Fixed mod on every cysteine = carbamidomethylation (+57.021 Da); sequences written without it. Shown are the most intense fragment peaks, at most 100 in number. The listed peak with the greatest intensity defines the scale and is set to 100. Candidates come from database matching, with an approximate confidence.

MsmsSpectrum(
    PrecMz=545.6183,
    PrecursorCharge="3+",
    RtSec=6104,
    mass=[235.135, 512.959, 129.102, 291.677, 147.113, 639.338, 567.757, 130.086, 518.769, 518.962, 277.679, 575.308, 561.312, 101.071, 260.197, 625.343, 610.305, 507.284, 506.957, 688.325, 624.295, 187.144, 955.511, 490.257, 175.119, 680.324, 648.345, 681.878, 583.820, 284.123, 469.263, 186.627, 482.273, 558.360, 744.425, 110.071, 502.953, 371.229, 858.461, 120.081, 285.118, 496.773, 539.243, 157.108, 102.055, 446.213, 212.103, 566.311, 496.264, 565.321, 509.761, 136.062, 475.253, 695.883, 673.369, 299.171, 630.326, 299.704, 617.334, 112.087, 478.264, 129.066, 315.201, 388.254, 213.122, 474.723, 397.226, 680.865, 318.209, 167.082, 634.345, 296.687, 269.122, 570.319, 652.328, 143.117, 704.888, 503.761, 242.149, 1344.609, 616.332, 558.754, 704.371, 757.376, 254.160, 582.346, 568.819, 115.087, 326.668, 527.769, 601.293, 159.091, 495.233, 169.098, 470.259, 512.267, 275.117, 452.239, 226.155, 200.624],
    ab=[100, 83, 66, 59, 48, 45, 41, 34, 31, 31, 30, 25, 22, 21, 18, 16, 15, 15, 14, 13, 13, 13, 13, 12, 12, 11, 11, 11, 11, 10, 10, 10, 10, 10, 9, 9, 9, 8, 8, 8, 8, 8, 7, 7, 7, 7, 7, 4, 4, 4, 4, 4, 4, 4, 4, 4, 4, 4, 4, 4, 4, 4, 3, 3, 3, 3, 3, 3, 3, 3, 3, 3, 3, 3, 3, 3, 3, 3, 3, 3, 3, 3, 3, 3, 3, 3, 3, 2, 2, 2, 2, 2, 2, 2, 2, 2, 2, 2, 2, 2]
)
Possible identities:
- RRSS[Phospho]LPNGEGLQLK 0.75
- RRS[Phospho]SLPNGEGLQLK 0.20
Protein match: Protein phosphatase 1H (PPM1H, Q9ULR3); Neutral mass: 1633.833 Da
Annotation (top candidate): 147.113: y1; 260.197: y2; 388.254: y3; 558.360: y5; 744.425: y7; 858.461: y8; 955.511: y9; 478.264: y9++; 157.108: b2++; 200.624: b3++; 284.123: b4++; 680.324: b5; 446.213: b7++; 474.723: b8++; 539.243: b9++; 567.757: b10++; 624.295: b11++; 688.325: b12++; 129.102: y1-H2O; 130.086: y1-NH3; 371.229: y3-NH3; 469.263: b4-H3PO4; 235.135: b4-H3PO4++; 275.117: b4-H2O++; 582.346: b5-H3PO4; 291.677: b5-H3PO4++; 397.226: b7-H3PO4++; 490.257: b9-H3PO4++; 518.769: b10-H3PO4++; 558.754: b10-H2O++; 575.308: b11-H3PO4++; 639.338: b12-H3PO4++; 695.883: b13-H3PO4++; 652.328: a5; 512.959: p-H3PO4+++; 212.103: internal PN; 242.149: internal LQ; 269.122: internal PNG; 299.171: internal GLQ; 101.071: imm. Q; 102.055: imm. E; 112.087: imm. R-NH3

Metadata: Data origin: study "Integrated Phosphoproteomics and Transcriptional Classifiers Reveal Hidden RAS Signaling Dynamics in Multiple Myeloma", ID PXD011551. Source organism: Homo sapiens. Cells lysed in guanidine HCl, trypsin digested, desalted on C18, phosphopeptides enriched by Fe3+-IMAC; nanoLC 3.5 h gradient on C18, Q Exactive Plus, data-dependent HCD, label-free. Conditions of this sample: health: multiple myeloma; strain: AMO-1; extract: phosphopeptide enrichment (Fe3+-IMAC). Digestion enzyme: trypsin. Spectra from Q Exactive Plus, fragmentation method HCD.